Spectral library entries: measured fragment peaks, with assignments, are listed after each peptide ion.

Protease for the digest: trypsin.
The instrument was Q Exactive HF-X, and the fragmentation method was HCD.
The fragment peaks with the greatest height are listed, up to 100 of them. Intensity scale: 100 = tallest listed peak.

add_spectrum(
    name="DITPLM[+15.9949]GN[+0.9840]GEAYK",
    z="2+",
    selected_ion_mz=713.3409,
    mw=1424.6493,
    m_z=[101.073,102.057,110.073,120.083,129.104,130.089,136.078,147.115,175.122,183.115,183.152,186.126,187.147,201.126,204.138,211.112,211.147,213.090,215.143,226.122,229.122,230.118,230.150,237.138,244.096,249.126,258.148,261.160,262.122,276.171,283.147,308.128,311.141,312.160,324.196,330.171,333.181,342.207,358.172,358.216,360.232,369.193,397.187,425.246,431.267,432.253,468.265,496.258,500.234,516.761,531.271,548.760,560.313,567.284,582.780,583.281,588.308,589.321,599.285,618.799,628.345,675.339,684.890,703.842,720.406,739.336,763.397,770.452,775.927,776.404,784.439,799.376,822.373,827.475,834.432,839.958,886.374,887.393,894.414,898.994,921.494,927.415,928.419,929.423,933.505,955.532,999.456,1003.485,1007.491,1012.605,1026.493,1027.490,1028.494,1032.517,1066.590,1067.586,1096.523,1116.570,1195.645,1255.693],
    abundance=[7,5,21,45,33,7,27,23,9,12,18,7,9,100,6,8,11,8,9,7,79,12,9,5,7,6,5,20,6,15,14,6,13,13,6,21,10,7,10,6,6,9,18,7,6,6,5,9,7,12,15,81,8,19,10,26,13,5,28,9,6,7,8,6,13,18,7,23,10,15,13,8,6,16,19,11,19,7,6,10,12,9,19,21,11,6,6,7,7,8,5,16,24,14,6,21,39,6,6,5],
    label=["","imm. E","","","y1-H2O","y1-NH3","imm. Y","y1","","","","","","a2","","b2-H2O","","","","","b2","","","","","","","","","","","","","b3-H2O","","b3","","","","","","","","","","","","","y9^2+","y10-CH4SO^2+","","y10^2+","","y5","","","","","y11^2+","","","","","","","y7","","","","","","","y8-CH4SO","","","","y8","","","","","","","","","","y9","","","","","","","y10-CH4SO","","","y10","","",""]
)
Chance of being right: 0.98

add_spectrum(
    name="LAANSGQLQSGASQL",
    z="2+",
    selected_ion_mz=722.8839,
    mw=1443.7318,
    m_z=[101.073,105.068,110.073,120.083,129.105,130.088,136.078,147.115,157.136,159.079,169.100,173.131,175.122,181.064,185.131,186.090,197.130,198.090,201.126,204.137,213.102,216.101,229.121,231.118,234.149,240.137,242.154,243.136,244.097,245.133,249.127,256.169,258.150,259.112,260.165,261.160,262.124,267.117,273.123,277.123,285.124,300.937,326.190,328.191,329.187,330.171,332.167,344.163,347.197,357.255,360.231,370.215,397.250,413.182,431.197,431.270,440.223,442.246,457.247,476.755,478.274,505.265,509.244,514.271,518.308,527.262,531.301,544.283,551.780,562.291,607.305,624.324,625.304,638.257,642.328,657.408,672.346,676.347,679.372,690.350,704.369,705.352,713.389,738.389,755.417,776.394,777.396,811.434,866.458,874.453,883.478,906.446,953.483,1019.491,1020.483,1027.544,1081.568,1098.564,1102.557,1167.560],
    abundance=[30,11,14,70,31,9,13,28,18,10,8,50,16,10,45,12,14,16,43,15,8,94,45,14,15,18,66,41,8,13,36,14,9,8,37,26,10,12,12,22,13,15,10,15,12,36,10,13,26,17,8,17,19,15,18,11,9,11,17,9,100,22,8,14,14,9,9,11,10,19,9,11,20,12,22,10,13,9,8,13,19,22,9,17,18,15,18,9,19,10,17,11,9,9,15,10,9,9,9,17],
    label=["imm. Q","","","","","","","","a2","","","","","","b2","","","SGA-H2O internal","","","","SGA internal","","","","","y2-H2O","y2-NH3","","","","b3","","","y2","","","","ANS internal","","","","","","y3-H2O","y3-NH3","","AANS internal","y3","","","b4","","","","","b5-NH3","","b5","","","","","b6","","","","y6-H2O","","y6","","b7-H2O","b7-NH3","","b7","","y7-H2O","","","y7","","","","b8-NH3","b8","","","","b9-NH3","","b9","","b10-NH3","","","b11","","b12","",""]
)
Chance of being right: 0.99